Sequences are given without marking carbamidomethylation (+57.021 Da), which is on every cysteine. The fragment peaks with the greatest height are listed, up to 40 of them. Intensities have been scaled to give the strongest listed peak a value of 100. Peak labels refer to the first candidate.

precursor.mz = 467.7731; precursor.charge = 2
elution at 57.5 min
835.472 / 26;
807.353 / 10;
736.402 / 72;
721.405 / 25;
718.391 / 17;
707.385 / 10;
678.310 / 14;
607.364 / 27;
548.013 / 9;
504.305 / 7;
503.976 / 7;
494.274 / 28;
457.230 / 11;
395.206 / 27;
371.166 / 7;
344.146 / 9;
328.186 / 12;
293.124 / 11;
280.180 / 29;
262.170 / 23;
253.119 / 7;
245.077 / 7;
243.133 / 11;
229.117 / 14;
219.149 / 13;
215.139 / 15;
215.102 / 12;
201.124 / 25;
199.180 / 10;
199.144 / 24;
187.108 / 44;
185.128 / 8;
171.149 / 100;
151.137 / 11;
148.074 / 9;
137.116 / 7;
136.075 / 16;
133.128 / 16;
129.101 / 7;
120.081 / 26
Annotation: y1 (151.137), y2 (280.180), y3 (395.206), y4 (494.274), y5 (607.364), y6 (736.402), y7 (835.472), b2 (199.144), b3 (328.186), y1-H2O (133.128), y2-H2O (262.170), y6-H2O (718.391), a2 (171.149), internal-VD-CO (187.108), internal-VE-CO (201.124), internal-VD (215.102), internal-EI-CO (215.139), internal-VE (229.117), internal-EI (243.133), internal-DE (245.077), internal-VDE (344.146), internal-EIVD (457.230)
Peptide call: VVEIVDEK(+4.03) (prob. 99%)
PTMs: a SILAC label on K8 | Molecular formula: C41H67[2H]4N9O15 | Error: -0.5 ppm | Intensity explained: 73% | Bond coverage: 7 of 7 | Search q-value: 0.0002 | Source protein: La-related protein 1 (LARP1, Q6PKG0)

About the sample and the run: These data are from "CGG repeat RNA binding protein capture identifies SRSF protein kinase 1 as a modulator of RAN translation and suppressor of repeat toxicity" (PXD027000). Species of origin: Homo sapiens. Triplex SILAC HEK293T, PP7-tagged RNA baits captured with PCP-3xFLAG on M2 FLAG beads; on-bead DTT reduction and trypsin digestion; 50 cm PepMap C18 nano-LC, 180 min gradient; Orbitrap Fusion. The sample: strain: HEK293T; material: cells; extract: FLAG pull-down of PP7-tagged RNA. The digesting enzyme was trypsin. MS2 spectra: HCD, acquired on Orbitrap Fusion.